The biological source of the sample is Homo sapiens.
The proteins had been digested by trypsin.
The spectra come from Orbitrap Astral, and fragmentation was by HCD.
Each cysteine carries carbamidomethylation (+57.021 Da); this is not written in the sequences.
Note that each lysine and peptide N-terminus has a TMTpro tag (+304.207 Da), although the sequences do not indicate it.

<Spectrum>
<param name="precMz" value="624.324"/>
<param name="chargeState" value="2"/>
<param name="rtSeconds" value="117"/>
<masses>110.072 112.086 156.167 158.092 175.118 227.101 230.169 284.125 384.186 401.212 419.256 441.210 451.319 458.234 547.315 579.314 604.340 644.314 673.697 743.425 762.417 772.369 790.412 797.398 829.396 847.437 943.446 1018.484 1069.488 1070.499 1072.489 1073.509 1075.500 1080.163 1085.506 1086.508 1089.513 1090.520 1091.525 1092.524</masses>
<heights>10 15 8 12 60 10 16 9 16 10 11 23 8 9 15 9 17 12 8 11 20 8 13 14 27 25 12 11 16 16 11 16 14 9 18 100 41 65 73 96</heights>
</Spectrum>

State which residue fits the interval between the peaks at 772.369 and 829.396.
With a residue mass of 57.021, glycine (G) matches the gap of 57.027.

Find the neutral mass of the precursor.
Take the m/z, subtract 1.00728, multiply what remains by 2, and you get 1246.633 Da.

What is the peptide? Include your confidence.
NGAGWGPER
Chance of being right: 0.99
Not ruled out: n/a

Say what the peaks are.
m/z 175.118: y_1
m/z 401.212: y_3
m/z 458.234: y_4
m/z 644.314: y_5
m/z 772.369: y_7
m/z 829.396: y_8
m/z 419.256: b_1
m/z 547.315: b_3
m/z 604.340: b_4
m/z 790.412: b_5
m/z 847.437: b_6
m/z 158.092: y_1-NH3
m/z 384.186: y_3-NH3
m/z 441.210: y_4-NH3
m/z 762.417: a_5
m/z 284.125: internal-GPE
m/z 112.086: R-NH3 immonium